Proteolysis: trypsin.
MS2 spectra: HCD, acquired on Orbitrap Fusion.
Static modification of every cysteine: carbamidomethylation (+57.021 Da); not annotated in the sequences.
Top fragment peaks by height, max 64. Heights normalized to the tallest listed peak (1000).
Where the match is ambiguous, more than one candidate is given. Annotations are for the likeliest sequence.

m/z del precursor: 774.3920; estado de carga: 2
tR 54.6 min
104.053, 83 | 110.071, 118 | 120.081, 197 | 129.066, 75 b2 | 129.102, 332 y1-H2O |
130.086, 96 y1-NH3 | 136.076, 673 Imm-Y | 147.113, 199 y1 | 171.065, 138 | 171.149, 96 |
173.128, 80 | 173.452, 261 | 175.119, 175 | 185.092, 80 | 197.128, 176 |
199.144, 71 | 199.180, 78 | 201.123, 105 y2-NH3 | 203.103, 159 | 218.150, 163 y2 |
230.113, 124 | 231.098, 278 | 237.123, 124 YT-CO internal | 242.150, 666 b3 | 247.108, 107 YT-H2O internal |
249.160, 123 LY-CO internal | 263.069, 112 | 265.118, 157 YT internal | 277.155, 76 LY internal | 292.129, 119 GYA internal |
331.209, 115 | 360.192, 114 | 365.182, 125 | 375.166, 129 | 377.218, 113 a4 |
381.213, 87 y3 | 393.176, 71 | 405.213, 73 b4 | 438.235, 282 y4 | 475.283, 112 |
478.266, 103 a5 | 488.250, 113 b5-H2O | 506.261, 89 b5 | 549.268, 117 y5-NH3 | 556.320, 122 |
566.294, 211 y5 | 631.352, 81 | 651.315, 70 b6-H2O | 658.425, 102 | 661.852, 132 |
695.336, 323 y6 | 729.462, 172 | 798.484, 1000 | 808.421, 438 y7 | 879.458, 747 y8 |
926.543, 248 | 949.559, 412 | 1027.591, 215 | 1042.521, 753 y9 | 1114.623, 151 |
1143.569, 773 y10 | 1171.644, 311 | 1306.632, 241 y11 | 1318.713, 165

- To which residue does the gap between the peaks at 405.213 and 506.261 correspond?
  Spacing 101.048 -> threonine (T), residue mass 101.048.

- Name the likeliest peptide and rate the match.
    GALYTYALEQGYAK (0.99)

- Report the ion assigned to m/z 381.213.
  The peak at m/z 381.213 is y3: the last 3 residues (YAK), charge 1+.

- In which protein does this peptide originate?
  tRNA(Cytosine32)-2-thiocytidine synthetase (ttcA, A0AA86ALZ4, Sulfurospirillum multivorans), residues 116 to 129.

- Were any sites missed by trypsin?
  Zero.